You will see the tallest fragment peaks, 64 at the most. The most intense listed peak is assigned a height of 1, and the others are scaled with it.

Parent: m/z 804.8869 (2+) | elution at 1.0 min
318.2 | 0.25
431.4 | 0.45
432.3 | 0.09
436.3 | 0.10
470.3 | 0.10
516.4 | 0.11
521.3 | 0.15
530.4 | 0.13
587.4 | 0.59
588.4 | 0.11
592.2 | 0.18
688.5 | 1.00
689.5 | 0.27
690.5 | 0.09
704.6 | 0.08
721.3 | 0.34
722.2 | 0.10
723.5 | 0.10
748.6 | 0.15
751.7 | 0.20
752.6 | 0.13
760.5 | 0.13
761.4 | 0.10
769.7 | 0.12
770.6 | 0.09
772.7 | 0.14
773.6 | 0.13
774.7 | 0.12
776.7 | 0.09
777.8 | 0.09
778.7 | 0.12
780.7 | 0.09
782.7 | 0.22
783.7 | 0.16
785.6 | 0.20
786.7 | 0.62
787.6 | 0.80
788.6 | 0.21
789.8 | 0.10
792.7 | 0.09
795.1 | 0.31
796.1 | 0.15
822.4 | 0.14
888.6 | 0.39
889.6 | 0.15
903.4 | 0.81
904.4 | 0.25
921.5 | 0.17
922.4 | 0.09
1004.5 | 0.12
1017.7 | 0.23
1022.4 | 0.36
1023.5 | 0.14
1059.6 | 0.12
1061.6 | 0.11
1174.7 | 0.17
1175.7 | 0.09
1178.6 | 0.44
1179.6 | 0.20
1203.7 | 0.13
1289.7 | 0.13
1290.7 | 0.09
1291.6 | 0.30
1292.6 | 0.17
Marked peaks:
y7 688.5
b8-H2O 903.4
y8 787.6
y6 587.4
y4 431.4
b11 1178.6
y9 888.6
b9 1022.4
b6 721.3
b12 1291.6
y7 13C 689.5
y3 318.2
b8-H2O 13C 904.4
y10 1017.7
y8 13C 788.6
b11 13C 1179.6
b5 592.2
b12 13C 1292.6
b8 921.5
y9 13C 889.6
y14^2 748.6
b4 521.3
b9 13C 1023.5
b7 822.4
y12 1203.7
y5 530.4
b9-H2O 1004.5
b10-H2O 1061.6
y6 13C 588.4
b6 13C 722.2
b8 13C 922.4
y4 13C 432.3
Putative peptide: [Acetyl]-AYEDAETVTGVINGK
How sure: 90%
Mods: acetylation on the N-terminus
Theoretical neutral mass: 1607.7679 Da

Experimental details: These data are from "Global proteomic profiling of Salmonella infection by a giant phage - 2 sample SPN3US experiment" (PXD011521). The peptides come from proteins digested with trypsin. The instrument used was LTQ Orbitrap Velos. Fragment tolerance: 0.5 m/z.